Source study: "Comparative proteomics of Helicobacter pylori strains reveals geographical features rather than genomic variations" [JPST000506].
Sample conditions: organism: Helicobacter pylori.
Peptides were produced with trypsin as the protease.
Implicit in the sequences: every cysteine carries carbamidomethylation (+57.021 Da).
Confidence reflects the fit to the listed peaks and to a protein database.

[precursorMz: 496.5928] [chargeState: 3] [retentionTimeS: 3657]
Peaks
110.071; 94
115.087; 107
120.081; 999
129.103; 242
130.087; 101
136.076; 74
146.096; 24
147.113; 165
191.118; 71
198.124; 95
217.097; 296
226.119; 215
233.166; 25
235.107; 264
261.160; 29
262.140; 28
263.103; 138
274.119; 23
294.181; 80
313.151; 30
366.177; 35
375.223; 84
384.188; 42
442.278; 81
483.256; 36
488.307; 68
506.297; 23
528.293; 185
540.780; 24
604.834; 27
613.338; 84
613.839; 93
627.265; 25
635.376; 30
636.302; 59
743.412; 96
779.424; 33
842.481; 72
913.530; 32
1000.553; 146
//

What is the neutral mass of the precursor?
Subtract 1.00728 from the m/z and multiply the result by 3: 1486.757 Da.

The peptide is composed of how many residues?
It contains 13 residues.

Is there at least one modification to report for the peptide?
None to report.

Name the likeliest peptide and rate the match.
FDPQSAVSKPHFK
Confidence: 99%

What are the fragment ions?
120.081 [Imm-F], 235.107 [a2+], 129.103 [y1-H2O+], 226.119 [PQ internal], 528.293 [y4+], 147.113 [y1+], 1000.553 [y9+], 263.103 [b2+], 130.087 [y1-NH3+], 743.412 [y6+], 198.124 [PQ-CO internal], 110.071 [Imm-H], 613.839 [y11++ iso1], 613.338 [y11++], 294.181 [y2+], 842.481 [y7+], 384.188 [PQSA internal], 483.256 [PQSAV internal], 913.530 [y8+], 313.151 [PQS internal], 604.834 [y11-NH3++]

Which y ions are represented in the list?
y1, y2, y4, y6, y7, y8, y9 and y11.

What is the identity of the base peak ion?
The annotation at m/z 120.081 is Imm-F, which stands for the immonium ion of phenylalanine.

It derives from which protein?
Fumarate reductase iron-sulfur subunit (frdB, O06914, Helicobacter pylori), residues 15 to 27.

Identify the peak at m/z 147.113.
m/z 147.113 is identified as y1+, representing the last residue (K), charge 1+.